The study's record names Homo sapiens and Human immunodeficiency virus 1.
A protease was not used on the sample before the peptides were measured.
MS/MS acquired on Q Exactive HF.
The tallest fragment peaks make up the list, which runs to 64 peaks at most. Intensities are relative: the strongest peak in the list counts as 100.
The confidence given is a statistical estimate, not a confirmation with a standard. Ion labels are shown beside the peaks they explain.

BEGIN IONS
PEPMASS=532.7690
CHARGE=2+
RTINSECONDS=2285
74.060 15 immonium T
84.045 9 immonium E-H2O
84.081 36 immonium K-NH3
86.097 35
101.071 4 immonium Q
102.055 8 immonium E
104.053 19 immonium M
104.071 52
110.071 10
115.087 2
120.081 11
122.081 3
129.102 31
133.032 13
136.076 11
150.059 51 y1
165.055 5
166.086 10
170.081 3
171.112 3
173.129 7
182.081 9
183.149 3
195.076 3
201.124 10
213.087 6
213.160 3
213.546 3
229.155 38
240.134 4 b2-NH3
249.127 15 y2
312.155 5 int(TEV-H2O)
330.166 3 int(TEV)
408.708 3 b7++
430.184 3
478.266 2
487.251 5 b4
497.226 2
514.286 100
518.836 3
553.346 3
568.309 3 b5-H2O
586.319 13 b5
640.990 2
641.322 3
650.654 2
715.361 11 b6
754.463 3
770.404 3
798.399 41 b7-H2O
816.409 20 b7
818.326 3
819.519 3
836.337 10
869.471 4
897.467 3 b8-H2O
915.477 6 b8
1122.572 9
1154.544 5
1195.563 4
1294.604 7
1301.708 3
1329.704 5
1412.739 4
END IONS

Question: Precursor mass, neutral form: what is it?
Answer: First m/z − 1.00728, then × 2: 1063.523 Da.

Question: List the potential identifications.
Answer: KQTEVETVM, 0.99